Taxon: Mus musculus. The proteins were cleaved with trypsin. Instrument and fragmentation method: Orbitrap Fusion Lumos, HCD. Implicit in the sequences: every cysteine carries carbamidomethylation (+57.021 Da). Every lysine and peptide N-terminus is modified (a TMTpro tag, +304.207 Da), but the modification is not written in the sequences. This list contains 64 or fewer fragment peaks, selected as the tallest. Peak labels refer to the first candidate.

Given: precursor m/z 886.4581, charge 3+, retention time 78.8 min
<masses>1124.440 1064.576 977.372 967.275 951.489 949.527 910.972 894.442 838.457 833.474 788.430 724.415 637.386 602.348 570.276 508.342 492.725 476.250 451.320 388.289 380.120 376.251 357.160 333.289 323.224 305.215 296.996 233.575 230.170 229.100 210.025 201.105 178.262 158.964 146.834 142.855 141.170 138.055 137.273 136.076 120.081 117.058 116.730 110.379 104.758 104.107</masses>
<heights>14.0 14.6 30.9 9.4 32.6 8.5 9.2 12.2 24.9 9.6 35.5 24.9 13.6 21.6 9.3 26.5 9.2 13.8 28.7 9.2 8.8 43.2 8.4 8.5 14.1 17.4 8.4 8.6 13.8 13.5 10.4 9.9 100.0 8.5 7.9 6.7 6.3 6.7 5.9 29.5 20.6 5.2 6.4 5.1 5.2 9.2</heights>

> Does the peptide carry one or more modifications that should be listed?
No modification to report.

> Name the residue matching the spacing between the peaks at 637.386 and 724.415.
Observed 87.029, residue mass 87.032, matched to serine (S).

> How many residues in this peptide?
It contains 18 residues.

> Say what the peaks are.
{"376.251": "b1", "788.430": "b4", "951.489": "b5", "136.076": "Y immonium", "451.320": "y1", "508.342": "y2", "724.415": "y4", "838.457": "y5", "602.348": "b3", "305.215": "tag ion", "1064.576": "b6", "637.386": "y3"}

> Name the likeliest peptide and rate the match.
APEWYIGDQNPMLNSEGK
Conf.: high

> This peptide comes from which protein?
Selenoprotein P (Selenop, P70274), residues 31 to 48.

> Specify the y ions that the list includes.
y1, y2, y3, y4 and y5.

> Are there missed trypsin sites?
None present.